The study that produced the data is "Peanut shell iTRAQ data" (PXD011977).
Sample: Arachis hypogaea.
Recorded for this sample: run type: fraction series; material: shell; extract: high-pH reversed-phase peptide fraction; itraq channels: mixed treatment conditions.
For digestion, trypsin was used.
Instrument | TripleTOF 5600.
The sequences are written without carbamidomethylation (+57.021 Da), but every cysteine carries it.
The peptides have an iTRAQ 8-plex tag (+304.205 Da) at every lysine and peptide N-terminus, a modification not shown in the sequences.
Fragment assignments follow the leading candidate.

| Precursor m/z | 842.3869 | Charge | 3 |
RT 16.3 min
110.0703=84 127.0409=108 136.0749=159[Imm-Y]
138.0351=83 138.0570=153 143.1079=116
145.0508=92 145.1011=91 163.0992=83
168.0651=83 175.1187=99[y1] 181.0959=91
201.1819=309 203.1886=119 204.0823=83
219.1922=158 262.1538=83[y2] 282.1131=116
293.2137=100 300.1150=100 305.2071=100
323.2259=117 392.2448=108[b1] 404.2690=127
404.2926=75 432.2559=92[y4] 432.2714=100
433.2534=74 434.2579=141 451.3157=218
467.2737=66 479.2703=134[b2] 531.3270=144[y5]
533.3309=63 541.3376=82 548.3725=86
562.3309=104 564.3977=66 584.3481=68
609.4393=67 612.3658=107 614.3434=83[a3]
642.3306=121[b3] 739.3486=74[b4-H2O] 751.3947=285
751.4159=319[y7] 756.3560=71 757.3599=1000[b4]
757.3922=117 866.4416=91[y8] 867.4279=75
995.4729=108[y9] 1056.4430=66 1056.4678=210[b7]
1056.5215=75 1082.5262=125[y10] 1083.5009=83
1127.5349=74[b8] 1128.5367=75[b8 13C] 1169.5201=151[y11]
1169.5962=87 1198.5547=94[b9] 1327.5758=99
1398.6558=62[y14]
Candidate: SSYDPSDAAGTSSEDGYVGLSR
Match confidence: 0.99
Runners-up: none in contention
Chemical formula: C98[13C]7H161N28[15N]O43 | Precursor error: -4.7 ppm | Bond coverage: 16 of 21 | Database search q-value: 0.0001 | Order not fixed by the main ion series: P5-D7, G10-T11, G16-Y17, G19-L20